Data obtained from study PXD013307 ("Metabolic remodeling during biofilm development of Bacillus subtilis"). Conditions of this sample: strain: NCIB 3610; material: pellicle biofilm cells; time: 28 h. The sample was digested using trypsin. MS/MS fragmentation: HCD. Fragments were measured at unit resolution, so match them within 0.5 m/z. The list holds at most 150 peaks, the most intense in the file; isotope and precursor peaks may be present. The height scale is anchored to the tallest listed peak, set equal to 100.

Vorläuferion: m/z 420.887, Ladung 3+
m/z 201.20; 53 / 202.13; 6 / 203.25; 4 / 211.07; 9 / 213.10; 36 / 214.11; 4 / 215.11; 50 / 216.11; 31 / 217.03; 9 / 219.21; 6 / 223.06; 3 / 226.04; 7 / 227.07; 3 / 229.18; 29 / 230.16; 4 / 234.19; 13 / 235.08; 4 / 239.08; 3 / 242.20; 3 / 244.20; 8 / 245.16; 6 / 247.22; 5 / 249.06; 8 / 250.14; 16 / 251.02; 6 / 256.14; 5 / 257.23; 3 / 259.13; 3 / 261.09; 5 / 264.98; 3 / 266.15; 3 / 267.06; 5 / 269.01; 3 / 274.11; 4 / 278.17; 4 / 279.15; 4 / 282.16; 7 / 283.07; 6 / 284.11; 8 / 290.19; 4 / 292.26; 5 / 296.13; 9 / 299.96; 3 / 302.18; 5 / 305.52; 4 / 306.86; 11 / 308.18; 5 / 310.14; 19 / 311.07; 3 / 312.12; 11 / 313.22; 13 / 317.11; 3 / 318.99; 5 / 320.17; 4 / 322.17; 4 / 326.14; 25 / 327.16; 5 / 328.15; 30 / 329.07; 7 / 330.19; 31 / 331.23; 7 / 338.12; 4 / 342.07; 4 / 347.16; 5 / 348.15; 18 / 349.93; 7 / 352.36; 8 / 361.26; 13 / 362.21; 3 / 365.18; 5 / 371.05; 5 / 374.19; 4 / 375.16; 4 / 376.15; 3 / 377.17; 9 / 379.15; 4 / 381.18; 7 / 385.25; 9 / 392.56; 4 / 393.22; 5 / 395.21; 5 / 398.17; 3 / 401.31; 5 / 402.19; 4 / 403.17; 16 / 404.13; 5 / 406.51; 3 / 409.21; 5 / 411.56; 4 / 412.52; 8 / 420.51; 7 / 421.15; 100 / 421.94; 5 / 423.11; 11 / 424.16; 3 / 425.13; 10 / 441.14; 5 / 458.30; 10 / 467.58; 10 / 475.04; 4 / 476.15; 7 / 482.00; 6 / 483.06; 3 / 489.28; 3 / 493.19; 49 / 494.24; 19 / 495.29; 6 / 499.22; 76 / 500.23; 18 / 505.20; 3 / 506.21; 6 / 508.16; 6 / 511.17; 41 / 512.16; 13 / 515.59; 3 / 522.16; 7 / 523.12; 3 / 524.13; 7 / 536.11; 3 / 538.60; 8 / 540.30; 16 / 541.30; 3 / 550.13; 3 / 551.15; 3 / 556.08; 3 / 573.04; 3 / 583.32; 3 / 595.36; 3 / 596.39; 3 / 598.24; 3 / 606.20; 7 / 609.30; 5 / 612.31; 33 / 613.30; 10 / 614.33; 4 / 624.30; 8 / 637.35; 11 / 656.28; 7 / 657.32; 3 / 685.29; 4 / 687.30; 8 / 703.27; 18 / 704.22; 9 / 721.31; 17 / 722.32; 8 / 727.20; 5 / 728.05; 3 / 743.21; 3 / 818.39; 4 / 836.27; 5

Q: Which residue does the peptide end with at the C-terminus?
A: K = lysine.

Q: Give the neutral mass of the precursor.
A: 1259.639 Da; that is (m/z − 1.00728) times 3.

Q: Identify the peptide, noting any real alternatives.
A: DVLPDPIYNSK (very strong, 99%)

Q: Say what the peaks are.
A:
215.11 b2
234.19 y2
310.14 b3-H2O or b6-H2O 2+
328.15 b3
330.19 y3-H2O
348.15 y3
361.26 y6 2+
425.13 b4
511.17 y4
512.16 y4 isotope
540.30 b5
541.30 b5 isotope
624.30 y5
637.35 b6
721.31 y6
722.32 y6 isotope

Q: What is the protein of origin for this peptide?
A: Small ribosomal subunit protein uS7 (rpsG, P21469), residues 11 to 21.

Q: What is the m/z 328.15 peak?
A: m/z 328.15 is assigned as b3, that is, the first 3 residues (DVL), charge 1+.

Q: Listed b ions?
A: b2, b3, b4, b5 and b6.